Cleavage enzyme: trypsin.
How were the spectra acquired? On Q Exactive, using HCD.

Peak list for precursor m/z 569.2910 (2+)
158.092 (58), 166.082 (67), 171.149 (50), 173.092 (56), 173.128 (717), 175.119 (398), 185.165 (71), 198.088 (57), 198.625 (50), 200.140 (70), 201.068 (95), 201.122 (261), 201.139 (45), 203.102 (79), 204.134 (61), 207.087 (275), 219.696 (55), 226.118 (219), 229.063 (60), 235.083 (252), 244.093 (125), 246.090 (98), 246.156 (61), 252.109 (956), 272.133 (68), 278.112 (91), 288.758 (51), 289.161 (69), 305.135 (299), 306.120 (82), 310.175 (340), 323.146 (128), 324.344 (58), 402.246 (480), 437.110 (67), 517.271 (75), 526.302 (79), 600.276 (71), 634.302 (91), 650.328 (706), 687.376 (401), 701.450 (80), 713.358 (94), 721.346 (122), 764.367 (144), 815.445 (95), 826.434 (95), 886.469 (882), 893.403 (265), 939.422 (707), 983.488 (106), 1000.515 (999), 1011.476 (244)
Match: HNAQGIDINR
Estimated confidence: very strong, 99%
Modifications: none
Formula: C46H76N18O16
Calculated mass: 1136.5687 Da
Precursor error: -1.1 ppm
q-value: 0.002
Neutral mass: 1136.567 Da
Fragment annotation:
y1+	175.119
y2+	289.161
y3+	402.246
y4+	517.271
y6+	687.376
y7+	815.445
y8+	886.469
y9+	1000.515
b2+	252.109
b3+	323.146
y1-NH3+	158.092
y2-NH3+	272.133
y9-NH3+	983.488
b2-NH3+	235.083
b3-H2O+	305.135
b3-NH3+	306.120